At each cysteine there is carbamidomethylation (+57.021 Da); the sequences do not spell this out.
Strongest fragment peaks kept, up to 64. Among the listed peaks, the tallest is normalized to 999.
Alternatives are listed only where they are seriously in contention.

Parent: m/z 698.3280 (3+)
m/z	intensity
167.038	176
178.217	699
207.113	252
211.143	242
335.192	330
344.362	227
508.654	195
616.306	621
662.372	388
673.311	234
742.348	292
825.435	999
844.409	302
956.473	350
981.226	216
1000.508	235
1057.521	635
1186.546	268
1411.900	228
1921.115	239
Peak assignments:
y(3)+: 335.192
y(6)+: 662.372
y(7)+: 825.435
y(8)+: 956.473
y(9)+: 1057.521
y(10)+: 1186.546
b(6)+: 673.311
Match: TSQENISFETMYDVLSTK
Chance of being right: 0.90
Molecular formula: C90H141N21O34S | Monoisotopic mass: 2091.9671 Da | Precursor mass error: -2.3 ppm | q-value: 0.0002 | Protein match: Acid ceramidase (ASAH1, Q13510) | Residues: 344-361 | Species: Homo sapiens

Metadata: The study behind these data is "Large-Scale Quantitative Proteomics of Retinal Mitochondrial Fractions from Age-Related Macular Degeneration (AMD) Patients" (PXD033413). Taxon: Homo sapiens. The sample: material: retinal pigment epithelium, organelle-enriched fraction; clinical group: early AMD (Minnesota Grading System stage 2). The digestion used trypsin. Analysis was carried out on Orbitrap Fusion Lumos.